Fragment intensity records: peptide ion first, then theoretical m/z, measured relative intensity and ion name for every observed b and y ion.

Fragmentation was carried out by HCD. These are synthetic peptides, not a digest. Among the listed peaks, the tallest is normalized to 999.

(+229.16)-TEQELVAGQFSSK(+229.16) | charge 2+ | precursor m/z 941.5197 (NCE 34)
331.218 330 b1+
376.276 400 y1+
460.260 529 b2+
463.308 340 y2+
550.340 450 y3+
588.319 330 b3+
697.408 380 y4+
717.362 849 b4+
825.467 140 y5+
830.446 889 b5+
882.488 709 y6+
929.514 919 b6+
953.525 999 y7+
1000.551 460 b7+
1052.594 400 y8+
1057.573 120 b8+
1165.678 260 y9+
1185.631 170 b9+
1294.720 120 y10+
1332.700 80 b10+
1419.732 40 b11+
1422.779 100 y11+
1506.764 20 b12+
1551.822 60 y12+

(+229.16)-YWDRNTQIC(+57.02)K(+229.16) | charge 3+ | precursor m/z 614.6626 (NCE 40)
268.657 50 y2++
376.276 470 y1+
393.234 350 b1+
425.724 180 b4++
482.746 40 b5++
533.269 30 b6++
536.306 999 y2+
574.824 400 y7++
579.313 210 b2+
597.299 180 b7++
632.337 30 y8++
649.390 480 y3+
653.841 40 b8++
694.340 629 b3+
725.377 110 y9++
733.856 40 b9++
777.449 140 y4+
850.441 40 b4+
878.497 120 y5+
992.540 170 y6+
1065.531 20 b6+
1193.590 60 b7+

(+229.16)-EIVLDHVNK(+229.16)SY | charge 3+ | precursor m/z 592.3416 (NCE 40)
182.081 40 y1+
359.213 300 b1+
468.771 260 b6++
472.297 549 b2+
488.774 30 y6++
518.305 20 b7++
571.365 500 b3+
575.327 20 b8++
626.371 130 y3+
684.449 190 b4+
740.414 400 y4+
799.476 999 b5+
839.482 170 y5+
936.535 30 b6+
976.541 20 y6+
1091.568 20 y7+
1204.652 10 y8+

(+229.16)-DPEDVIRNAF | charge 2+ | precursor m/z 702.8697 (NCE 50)
166.086 110 y1+
237.123 40 y2+
345.197 999 b1+
442.250 70 b2+
507.267 50 y4+
571.292 140 b3+
620.352 30 y5+
686.319 899 b4+
719.420 110 y6+
785.388 100 b5+
834.447 30 y7+
898.472 10 b6+
1060.542 70 y9+

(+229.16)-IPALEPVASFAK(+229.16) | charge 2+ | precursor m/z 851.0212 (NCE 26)
343.254 100 b1+
679.898 30 y11++
753.471 20 b5+
851.519 999 y6+
948.572 30 y7+
949.592 20 b7+
1358.788 70 y11+

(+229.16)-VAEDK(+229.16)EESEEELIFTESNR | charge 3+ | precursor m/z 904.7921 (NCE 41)
175.119 999 y1+
289.162 140 y2+
329.239 949 b1+
376.194 519 y3+
400.276 629 b2+
505.237 160 y4+
529.318 310 b3+
565.827 140 b6++
606.284 130 y5+
630.348 260 b7++
644.345 869 b4+
673.864 130 b8++
738.385 240 b9++
753.353 230 y6+
802.906 400 b10++
866.437 110 y7+
867.428 320 b11++
979.521 170 y8+
980.512 70 b13++
1104.570 40 b15++
1108.563 80 y9+
1237.606 90 y10+

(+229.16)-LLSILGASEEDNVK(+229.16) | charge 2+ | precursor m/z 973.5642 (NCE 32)
343.254 859 b1+
376.276 819 y1+
456.338 819 b2+
475.344 220 y2+
543.370 929 b3+
589.387 999 y3+
645.841 10 y10++
656.454 939 b4+
704.414 240 y4+
769.539 969 b5+
826.560 410 b6+
833.457 240 y5+
897.597 400 b7+
962.499 170 y6+
984.629 140 b8+
1049.531 450 y7+
1113.672 110 b9+
1120.568 270 y8+
1177.590 999 y9+
1242.714 100 b10+
1290.674 699 y10+
1357.741 380 b11+
1403.758 190 y11+
1471.784 140 b12+
1490.790 400 y12+
1570.853 150 b13+
1603.874 280 y13+

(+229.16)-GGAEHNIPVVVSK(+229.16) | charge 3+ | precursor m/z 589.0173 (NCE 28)
341.180 150 b5++
376.276 40 y1+
398.201 999 b6++
429.287 180 y6++
454.743 529 b7++
463.308 140 y2+
485.829 10 y7++
503.269 30 b8++
544.293 50 b4+
552.804 60 b9++
562.376 140 y3+
602.338 40 b10++
651.872 10 b11++
661.445 120 y4+
681.352 30 b5+
760.513 30 y5+
795.395 50 b6+
857.566 360 y6+
908.479 90 b7+

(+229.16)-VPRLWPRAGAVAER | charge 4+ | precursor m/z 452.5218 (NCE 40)
175.119 999 y1+
237.637 30 y4++
291.700 330 b3++
304.162 100 y2+
329.239 749 b1+
348.242 60 b4++
375.199 599 y3+
378.908 100 b7+++
415.236 30 y8++
421.594 40 b9+++
426.291 20 b2+
441.282 370 b5++
445.273 160 b10+++
463.762 799 y9++
474.267 320 y4+
478.296 190 b11+++
489.808 30 b6++
493.616 220 y13+++
501.975 80 b12+++
544.989 120 b13+++
545.304 200 y5+
556.802 290 y10++
602.326 260 y6+
613.344 250 y11++
631.888 40 b9++
667.406 80 b10++
673.363 320 y7+
716.941 30 b11++
739.921 20 y13++

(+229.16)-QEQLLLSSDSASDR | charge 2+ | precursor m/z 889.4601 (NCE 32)
175.119 659 y1+
290.146 30 y2+
358.229 360 b1+
377.178 40 y3+
448.215 50 y4+
487.271 370 b2+
535.247 999 y5+
615.330 430 b3+
650.274 50 y6+
728.414 470 b4+
737.306 80 y7+
824.338 280 y8+
841.498 569 b5+
937.422 260 y9+
954.582 360 b6+
1041.614 130 b7+
1050.506 240 y10+
1128.646 20 b8+
1163.590 160 y11+
1243.673 380 b9+
1291.649 190 y12+
1330.705 40 b10+
1401.742 30 b11+
1420.691 240 y13+
1488.774 10 b12+
1603.801 200 b13+

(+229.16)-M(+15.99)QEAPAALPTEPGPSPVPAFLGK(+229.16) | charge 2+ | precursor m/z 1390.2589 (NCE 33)
376.276 170 y1+
377.206 70 b1+
433.297 290 y2+
505.264 50 b2+
546.381 150 y3+
634.307 210 b3+
693.450 150 y4+
698.414 90 y12++
705.344 500 b4+
861.540 999 y6+
861.985 50 y15++
873.434 120 b6+
918.527 20 y16++
944.471 350 b7+
1038.091 40 y19++
1057.555 609 b8+
1144.693 30 y9+
1241.745 120 y10+
1255.655 30 b10+
1298.767 50 y11+
1384.698 140 b11+
1395.820 500 y12+
1722.963 170 y15+

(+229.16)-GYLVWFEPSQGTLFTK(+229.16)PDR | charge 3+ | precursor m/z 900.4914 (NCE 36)
175.119 370 y1+
287.192 110 b1+
290.146 10 y2+
372.732 20 y4++
387.199 190 y3+
423.256 50 y5++
450.255 320 b2+
496.790 40 y6++
553.332 30 y7++
563.339 579 b3+
603.856 30 y8++
632.367 40 y9++
662.407 999 b4+
696.396 40 y10++
739.912 40 y11++
744.457 40 y4+
788.438 360 y12++
845.504 100 y5+
848.487 500 b5+
852.960 40 y13++
926.494 40 y14++
992.573 120 y6+
995.555 220 b6+
1019.533 40 y15++
1105.657 80 y7+
1124.598 390 b7+
1125.610 480 y17++
1206.704 40 y8+
1221.651 10 b8+
1263.178 20 b18++
1263.726 240 y9+
1308.683 20 b9+
1391.784 30 y10+
1478.816 40 y11+
1575.869 160 y12+
1704.912 20 y13+
1854.963 10 b14+

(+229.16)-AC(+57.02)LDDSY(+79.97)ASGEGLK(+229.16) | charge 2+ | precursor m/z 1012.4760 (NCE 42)
301.207 739 b1+
376.276 999 y1+
461.238 759 b2+
489.360 170 y2+
546.381 440 y3+
574.322 170 b3+
675.424 70 y4+
689.349 509 b4+
732.445 210 y5+
804.376 629 b5+
819.477 240 y6+
890.514 140 y7+
891.408 190 b6+
1134.438 60 b7+
1220.576 40 y9+
1335.603 40 y10+